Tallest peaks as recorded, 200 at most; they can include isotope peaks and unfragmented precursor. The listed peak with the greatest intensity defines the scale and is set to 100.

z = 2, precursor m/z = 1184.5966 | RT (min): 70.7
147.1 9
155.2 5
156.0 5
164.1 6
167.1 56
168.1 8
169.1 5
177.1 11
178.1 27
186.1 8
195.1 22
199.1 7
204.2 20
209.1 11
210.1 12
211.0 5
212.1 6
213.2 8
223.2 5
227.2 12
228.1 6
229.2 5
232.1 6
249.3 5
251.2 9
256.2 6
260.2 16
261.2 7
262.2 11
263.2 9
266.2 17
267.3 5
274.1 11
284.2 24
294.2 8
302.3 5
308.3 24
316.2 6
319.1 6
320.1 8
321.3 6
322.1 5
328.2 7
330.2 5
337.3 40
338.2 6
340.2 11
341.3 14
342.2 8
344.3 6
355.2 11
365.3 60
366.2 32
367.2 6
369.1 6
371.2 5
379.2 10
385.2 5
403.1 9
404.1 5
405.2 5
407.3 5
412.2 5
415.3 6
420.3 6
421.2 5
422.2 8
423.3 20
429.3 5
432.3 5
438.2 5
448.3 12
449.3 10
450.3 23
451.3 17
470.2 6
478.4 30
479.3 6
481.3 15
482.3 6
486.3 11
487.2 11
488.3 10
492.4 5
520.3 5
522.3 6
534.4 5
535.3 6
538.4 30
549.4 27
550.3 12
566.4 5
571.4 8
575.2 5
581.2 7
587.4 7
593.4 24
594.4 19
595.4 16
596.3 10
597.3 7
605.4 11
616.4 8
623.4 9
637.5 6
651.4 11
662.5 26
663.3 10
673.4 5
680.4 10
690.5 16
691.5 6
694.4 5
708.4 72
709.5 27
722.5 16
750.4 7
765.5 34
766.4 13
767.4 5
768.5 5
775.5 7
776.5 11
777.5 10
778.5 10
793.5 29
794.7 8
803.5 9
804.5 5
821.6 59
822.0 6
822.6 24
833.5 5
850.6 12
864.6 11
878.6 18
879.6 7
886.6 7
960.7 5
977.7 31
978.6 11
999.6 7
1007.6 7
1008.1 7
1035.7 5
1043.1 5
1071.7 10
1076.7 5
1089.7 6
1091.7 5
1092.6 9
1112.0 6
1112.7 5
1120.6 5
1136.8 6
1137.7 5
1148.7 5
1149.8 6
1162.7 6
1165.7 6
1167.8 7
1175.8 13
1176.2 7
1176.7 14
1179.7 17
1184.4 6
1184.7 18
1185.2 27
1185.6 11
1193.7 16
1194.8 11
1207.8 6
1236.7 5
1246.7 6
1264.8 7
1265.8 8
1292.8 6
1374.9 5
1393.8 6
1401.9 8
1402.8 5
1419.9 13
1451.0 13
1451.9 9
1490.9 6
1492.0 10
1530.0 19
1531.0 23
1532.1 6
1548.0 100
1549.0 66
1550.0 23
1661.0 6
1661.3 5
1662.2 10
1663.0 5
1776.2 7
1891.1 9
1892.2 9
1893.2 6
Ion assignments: 1548.0 = y(14); 708.4 = b(7); 1549.0 = y(14) isotope; 365.3 = b(4); 821.6 = b(8); 337.3 = y(3)-H2O or a(4); 765.5 = y(14)-H2O++; 977.7 = y(8); 478.4 = b(5); 793.5 = a(8); 709.5 = b(7) isotope; 549.4 = y(4); 662.5 = y(5); 593.4 = b(6); 284.2 = y(2); 450.3 = a(5); 1179.7 = y(10); 690.5 = b(7)-H2O; 1175.8 = precursor-H2O++; 1451.0 = y(13); 550.3 = y(4) isotope; 864.6 = y(7); 355.2 = y(3); 978.6 = y(8) isotope; 777.5 = y(6); 680.4 = a(7); 1892.2 = y(17) isotope; 1891.1 = y(17); 1451.9 = y(13) isotope; 803.5 = b(8)-H2O; 1092.6 = y(9); 1661.0 = y(15); 479.3 = b(5) isotope; 691.5 = b(7)-H2O isotope; 1162.7 = y(10)-NH3; 1393.8 = y(12); 1292.8 = y(11); 804.5 = b(8)-H2O isotope; 960.7 = y(8)-NH3; 1076.7 = b(11)
Call: AVGHLDDLPGTLSDLSDLH[Carbamidomethyl]AHK
Reliability: 0.75
Observed mass: 2367.179 Da

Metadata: Digest: trypsin. The spectra were recorded with HCD fragmentation. Fragments were measured at unit resolution, so match them within 0.5 m/z.